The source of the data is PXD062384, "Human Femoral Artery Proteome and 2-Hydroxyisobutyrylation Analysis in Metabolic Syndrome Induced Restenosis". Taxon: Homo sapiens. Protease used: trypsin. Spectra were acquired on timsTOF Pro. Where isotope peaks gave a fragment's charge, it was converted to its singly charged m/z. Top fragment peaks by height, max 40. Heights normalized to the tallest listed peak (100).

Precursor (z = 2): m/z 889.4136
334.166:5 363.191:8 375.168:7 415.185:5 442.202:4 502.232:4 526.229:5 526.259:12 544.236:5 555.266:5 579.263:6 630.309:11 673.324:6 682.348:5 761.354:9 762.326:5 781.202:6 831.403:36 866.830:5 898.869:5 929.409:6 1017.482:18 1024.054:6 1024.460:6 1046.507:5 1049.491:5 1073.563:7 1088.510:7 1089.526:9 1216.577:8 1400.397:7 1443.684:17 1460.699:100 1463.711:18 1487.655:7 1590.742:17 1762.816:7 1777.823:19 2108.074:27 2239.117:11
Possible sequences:
  STEPFQAWTGFYTSR, near certain
Formula: C82H112N20O25; Error: +1.1 ppm; Bond coverage: 9 of 14; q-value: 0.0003; Protein match: Epididymis-specific alpha-mannosidase (MAN2B2, Q9Y2E5); Protein positions: 351-365; Taxon: Homo sapiens
Interpreted peaks: 363.191 [y3], 526.259 [y4], 673.324 [y5], 831.403 [y7], 1017.482 [y8], 1088.510 [y9], 1216.577 [y10], 1460.699 [y12], 415.185 [b4], 761.354 [b7], 1443.684 [y12-NH3], 544.236 [b5-H2O], 929.409 [b8-H2O], 1777.823 [parent], 502.232 [EPFQ internal], 630.309 [PFQAW internal]